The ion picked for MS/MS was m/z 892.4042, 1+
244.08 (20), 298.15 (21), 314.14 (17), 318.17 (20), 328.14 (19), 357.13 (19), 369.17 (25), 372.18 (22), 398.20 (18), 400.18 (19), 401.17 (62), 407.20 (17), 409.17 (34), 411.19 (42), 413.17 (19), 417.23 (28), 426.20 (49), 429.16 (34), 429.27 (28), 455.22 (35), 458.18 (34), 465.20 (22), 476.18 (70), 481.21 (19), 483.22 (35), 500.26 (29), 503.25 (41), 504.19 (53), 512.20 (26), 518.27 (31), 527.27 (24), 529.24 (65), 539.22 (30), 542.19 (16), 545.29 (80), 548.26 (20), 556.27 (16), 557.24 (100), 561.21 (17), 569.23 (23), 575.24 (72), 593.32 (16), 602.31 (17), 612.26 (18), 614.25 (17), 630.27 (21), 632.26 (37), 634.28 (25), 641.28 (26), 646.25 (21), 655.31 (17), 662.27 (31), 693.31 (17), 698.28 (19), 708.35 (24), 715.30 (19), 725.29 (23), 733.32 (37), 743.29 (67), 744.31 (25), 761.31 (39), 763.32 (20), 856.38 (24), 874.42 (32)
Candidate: GEGMTVGEL, probability 0.99
Modifications: none
Share of listed intensity explained: 26%
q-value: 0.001
From protein: Modulator of apoptosis 1 (MOAP1, Q96BY2)
Species: Homo sapiens
Fragment matches: y3 at 318.17, y4 at 417.23, y5 at 518.27, b5 at 476.18, b6 at 575.24, b7 at 632.26, b8 at 761.31, b6-18 at 557.24, b7-18 at 614.25, b8-18 at 743.29, b8-18+i at 744.31

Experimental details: Taxon: Homo sapiens. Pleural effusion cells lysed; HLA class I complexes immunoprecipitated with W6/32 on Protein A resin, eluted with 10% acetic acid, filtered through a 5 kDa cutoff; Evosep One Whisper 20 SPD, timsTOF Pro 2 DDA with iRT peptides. The sample: material: pleural effusion cells; clinical group: epithelioid malignant pleural mesothelioma; extract: HLA class I peptides (W6/32 immunoprecipitation). Measurement was carried out with no protease digestion. Acquisition was done on Bruker Daltonics timsTOF series.